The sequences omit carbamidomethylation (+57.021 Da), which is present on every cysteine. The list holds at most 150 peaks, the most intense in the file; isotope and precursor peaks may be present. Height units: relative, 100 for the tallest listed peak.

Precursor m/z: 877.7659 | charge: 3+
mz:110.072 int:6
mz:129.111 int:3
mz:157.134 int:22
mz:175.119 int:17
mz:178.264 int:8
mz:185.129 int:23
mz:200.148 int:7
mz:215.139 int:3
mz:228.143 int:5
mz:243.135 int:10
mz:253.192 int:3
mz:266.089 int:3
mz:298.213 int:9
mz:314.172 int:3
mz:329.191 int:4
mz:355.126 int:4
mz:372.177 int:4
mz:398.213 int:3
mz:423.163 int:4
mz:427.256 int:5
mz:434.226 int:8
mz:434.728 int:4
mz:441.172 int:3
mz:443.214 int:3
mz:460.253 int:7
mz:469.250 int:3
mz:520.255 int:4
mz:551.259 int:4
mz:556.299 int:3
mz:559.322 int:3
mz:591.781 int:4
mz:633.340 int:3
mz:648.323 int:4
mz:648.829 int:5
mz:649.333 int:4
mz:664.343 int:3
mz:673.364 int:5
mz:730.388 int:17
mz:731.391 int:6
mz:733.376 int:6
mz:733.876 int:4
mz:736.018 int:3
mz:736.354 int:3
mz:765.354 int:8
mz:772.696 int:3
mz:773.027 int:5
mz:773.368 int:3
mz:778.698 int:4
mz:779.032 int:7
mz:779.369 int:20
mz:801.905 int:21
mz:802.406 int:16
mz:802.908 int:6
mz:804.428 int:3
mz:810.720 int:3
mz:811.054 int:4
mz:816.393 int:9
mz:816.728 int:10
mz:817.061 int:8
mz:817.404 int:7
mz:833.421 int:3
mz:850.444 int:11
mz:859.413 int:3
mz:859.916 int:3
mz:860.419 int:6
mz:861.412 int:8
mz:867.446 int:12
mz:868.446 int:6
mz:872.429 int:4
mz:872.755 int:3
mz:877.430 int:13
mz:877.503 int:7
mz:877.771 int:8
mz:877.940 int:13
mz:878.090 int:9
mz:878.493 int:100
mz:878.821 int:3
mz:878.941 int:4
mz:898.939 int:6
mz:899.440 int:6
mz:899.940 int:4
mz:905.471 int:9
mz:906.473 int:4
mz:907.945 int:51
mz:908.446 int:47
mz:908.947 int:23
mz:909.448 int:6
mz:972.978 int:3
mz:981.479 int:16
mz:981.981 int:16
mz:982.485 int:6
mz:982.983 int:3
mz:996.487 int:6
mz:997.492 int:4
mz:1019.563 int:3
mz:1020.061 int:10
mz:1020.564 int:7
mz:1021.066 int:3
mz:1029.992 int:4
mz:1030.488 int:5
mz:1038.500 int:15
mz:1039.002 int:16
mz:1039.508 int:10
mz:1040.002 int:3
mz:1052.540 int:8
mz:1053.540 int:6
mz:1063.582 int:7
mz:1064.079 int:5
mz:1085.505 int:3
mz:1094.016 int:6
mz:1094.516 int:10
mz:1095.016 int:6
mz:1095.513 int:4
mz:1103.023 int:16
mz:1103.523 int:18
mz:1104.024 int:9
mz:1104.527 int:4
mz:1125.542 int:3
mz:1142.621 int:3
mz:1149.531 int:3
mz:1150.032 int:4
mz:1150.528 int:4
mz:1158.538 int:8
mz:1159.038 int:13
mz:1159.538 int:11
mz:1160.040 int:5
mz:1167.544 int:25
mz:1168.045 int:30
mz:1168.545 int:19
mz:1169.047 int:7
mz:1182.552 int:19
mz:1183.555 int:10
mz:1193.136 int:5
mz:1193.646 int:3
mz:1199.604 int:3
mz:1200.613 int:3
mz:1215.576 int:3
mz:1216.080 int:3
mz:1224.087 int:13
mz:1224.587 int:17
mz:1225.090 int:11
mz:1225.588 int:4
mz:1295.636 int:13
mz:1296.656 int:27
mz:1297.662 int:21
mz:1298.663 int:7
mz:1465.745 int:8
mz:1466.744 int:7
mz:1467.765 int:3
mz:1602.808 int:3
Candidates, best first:
* ALIEENFPDHGILGEEHGNVGLDR 99%
Modifications: none
Formula: C114H175N33O39
Explained intensity: 65%
Protein: Histidinol-phosphatase (RHE_CH03573, Q2K4A7)
Location: 65-88
Taxon: Rhizobium etli
Observed mass: 2630.276 Da
Stretches of unproven order: A1-L2, G11-I12, G21-D23
Fragment annotation: 110.072 (immonium H), 157.134 (a(2)), 175.119 (y(1)), 185.129 (b(2)), 215.139 (IE-CO internal), 243.135 (IE internal), 298.213 (b(3)), 372.177 (IEE internal), 427.256 (b(4)), 434.226 (y(8)++), 434.728 (y(8)++ isotope), 460.253 (y(4)), 520.255 (PDHGI internal), 556.299 (b(5)), 559.322 (y(5)), 591.781 (y(11)++), 633.340 (PDHGIL internal), 648.323 (y(12)++), 648.829 (y(12)++ isotope), 649.333 (y(12)++ 2nd isotope), 673.364 (y(6)), 730.388 (y(7)), 731.391 (y(7) isotope), 733.376 (y(14)++), 733.876 (y(14)++ isotope), 778.698 (y(21)+++), 779.032 (y(21)+++ isotope), 801.905 (y(15)++), 802.406 (y(15)++ isotope), 802.908 (y(15)++ 2nd isotope), 816.393 (y(22)+++), 816.728 (y(22)+++ isotope), 817.061 (y(22)+++ 2nd isotope), 859.413 (y(16)++), 859.916 (y(16)++ isotope), 867.446 (y(8)), 868.446 (y(8) isotope), 877.771 (precursor+++), 898.939 (y(17)-H2O++), 899.440 (y(17)-H2O++ isotope), 899.940 (y(17)-H2O++ 2nd isotope), 907.945 (y(17)++), 908.446 (y(17)++ isotope), 908.947 (y(17)++ 2nd isotope), 909.448 (y(17)++ 3rd isotope), 981.479 (y(18)++), 981.981 (y(18)++ isotope), 982.485 (y(18)++ 2nd isotope), 982.983 (y(18)++ 3rd isotope), 996.487 (y(9)), 997.492 (y(9) isotope), 1029.992 (y(19)-NH3++), 1030.488 (y(19)-NH3++ isotope), 1038.500 (y(19)++), 1039.002 (y(19)++ isotope), 1039.508 (y(19)++ 2nd isotope), 1040.002 (y(19)++ 3rd isotope), 1094.016 (y(20)-H2O++), 1094.516 (y(20)-NH3++), 1095.016 (y(20)-NH3++ isotope), 1095.513 (y(20)-NH3++ 2nd isotope), 1103.023 (y(20)++), 1103.523 (y(20)++ isotope), 1104.024 (y(20)++ 2nd isotope), 1104.527 (y(20)++ 3rd isotope), 1125.542 (y(10)), 1149.531 (b(10)-NH3), 1150.528 (b(10)-NH3 isotope), 1158.538 (y(21)-H2O++), 1159.038 (y(21)-NH3++), 1159.538 (y(21)-NH3++ isotope), 1160.040 (y(21)-NH3++ 2nd isotope), 1167.544 (y(21)++), 1168.045 (y(21)++ isotope), 1168.545 (y(21)++ 2nd isotope), 1169.047 (y(21)++ 3rd isotope), 1182.552 (y(11)), 1183.555 (y(11) isotope), 1224.087 (y(22)++), 1224.587 (y(22)++ isotope), 1225.090 (y(22)++ 2nd isotope), 1225.588 (y(22)++ 3rd isotope), 1295.636 (y(12)), 1465.745 (y(14)), 1466.744 (y(14) isotope), 1602.808 (y(15))

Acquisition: The specimen is from Rhizobium etli CFN 42. Conditions of this sample: strain: CFN42; material: free-living cells; setting: free-living culture; time: 6 h growth; medium: minimal medium with ammonium chloride and succinate. Proteins were cut into peptides with trypsin. Instrument: LTQ, HCD.